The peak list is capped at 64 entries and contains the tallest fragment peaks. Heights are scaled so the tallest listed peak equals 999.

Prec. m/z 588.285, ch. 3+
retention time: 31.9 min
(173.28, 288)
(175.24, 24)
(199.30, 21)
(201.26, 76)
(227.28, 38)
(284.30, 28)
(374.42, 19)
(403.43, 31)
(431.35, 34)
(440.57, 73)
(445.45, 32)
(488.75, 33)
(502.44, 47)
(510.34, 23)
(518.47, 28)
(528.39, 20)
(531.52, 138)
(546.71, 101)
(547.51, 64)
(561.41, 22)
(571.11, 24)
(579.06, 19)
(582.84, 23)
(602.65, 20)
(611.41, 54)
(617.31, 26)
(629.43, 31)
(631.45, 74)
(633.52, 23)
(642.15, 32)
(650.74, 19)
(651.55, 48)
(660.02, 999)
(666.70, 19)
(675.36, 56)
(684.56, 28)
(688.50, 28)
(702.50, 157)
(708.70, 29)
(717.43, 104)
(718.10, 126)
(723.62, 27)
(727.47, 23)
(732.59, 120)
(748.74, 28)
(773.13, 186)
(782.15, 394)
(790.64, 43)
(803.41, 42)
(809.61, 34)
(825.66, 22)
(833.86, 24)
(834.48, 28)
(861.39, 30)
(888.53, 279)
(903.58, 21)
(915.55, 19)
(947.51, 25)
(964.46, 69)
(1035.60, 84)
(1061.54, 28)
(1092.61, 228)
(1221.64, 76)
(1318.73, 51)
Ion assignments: 175.24 is y1 +R, 374.42 is y3 +AK, 502.44 is y4 +Q, 631.45 is y5 +E, 702.50 is y6 +A, 888.53 is y7 +W, 1035.60 is y8 +F, 518.47 is y8 2+, 1092.61 is y9 +G, 546.71 is y9 2+, 1221.64 is y10 +E, 611.41 is y10 2+, 1318.73 is y11 +P, 660.02 is y11 2+, 717.43 is y12 2+ +D, 782.15 is y13 2+ +E, 201.26 is b2 +SI, 1061.54 is b9, 531.52 is b9 2+, 773.13 is y13-H2O 2+, 173.28 is a2
Rank 1: SIEDPEGFWAEQAKR
Conf.: almost certain
Mods: none | Share of listed intensity explained: 69% | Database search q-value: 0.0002

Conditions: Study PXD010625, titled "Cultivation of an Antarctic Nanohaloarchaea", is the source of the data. The sample: run type: fraction series; organism: Candidatus Nanohaloarchaeum antarcticus with Halorubrum lacusprofundi (enrichment co-culture); material: cells (whole cell protein extract); extract: SDS-PAGE gel slice, in-gel trypsin digest; fraction: gel slice 52-95 kDa. Digestion: trypsin. The experiment used Orbitrap Fusion Lumos as its mass spectrometer. Fragment m/z values are accurate only to about 0.5.